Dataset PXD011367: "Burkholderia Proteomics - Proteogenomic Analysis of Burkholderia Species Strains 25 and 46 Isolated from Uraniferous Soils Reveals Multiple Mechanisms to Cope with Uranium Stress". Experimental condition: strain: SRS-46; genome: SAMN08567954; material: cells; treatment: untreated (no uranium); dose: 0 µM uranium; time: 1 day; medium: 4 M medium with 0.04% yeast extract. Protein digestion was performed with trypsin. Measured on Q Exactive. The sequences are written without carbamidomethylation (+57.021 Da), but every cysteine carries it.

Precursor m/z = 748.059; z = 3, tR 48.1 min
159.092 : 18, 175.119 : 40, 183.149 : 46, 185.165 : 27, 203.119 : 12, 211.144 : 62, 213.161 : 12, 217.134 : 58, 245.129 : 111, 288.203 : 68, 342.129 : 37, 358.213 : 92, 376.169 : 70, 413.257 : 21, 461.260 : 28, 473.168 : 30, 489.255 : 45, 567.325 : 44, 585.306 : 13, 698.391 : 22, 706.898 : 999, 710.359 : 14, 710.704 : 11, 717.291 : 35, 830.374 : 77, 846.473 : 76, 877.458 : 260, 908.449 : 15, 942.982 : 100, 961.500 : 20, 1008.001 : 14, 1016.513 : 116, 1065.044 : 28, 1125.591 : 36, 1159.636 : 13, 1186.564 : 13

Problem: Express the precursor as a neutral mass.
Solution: Neutral mass: 2241.155 Da; formula: (m/z − 1.00728) × 3.

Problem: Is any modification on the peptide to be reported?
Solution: None.

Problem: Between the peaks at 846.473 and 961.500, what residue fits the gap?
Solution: With a residue mass of 115.027, aspartate (D) matches the gap of 115.027.

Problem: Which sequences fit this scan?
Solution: LPFMPEDPRVVDSTGALELR 99%

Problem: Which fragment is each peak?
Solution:
706.898,y(13)++
877.458,y(16)++
1016.513,y(18)++
245.129,int. PF
942.982,y(17)++
358.213,b(3)
830.374,b(7)
846.473,y(8)
376.169,int. PFM
288.203,y(2)
211.144,b(2)
217.134,int. PF-CO
183.149,a(2)
489.255,b(4)
567.325,int. PRVVD
175.119,y(1)
342.129,int. PED
717.291,int. PFMPED
473.168,int. MPED
461.260,a(4)
1065.044,y(19)++
698.391,y(13)-NH3++
961.500,y(9)
710.359,y(19)+++
1008.001,y(18)-NH3++
1159.636,y(11)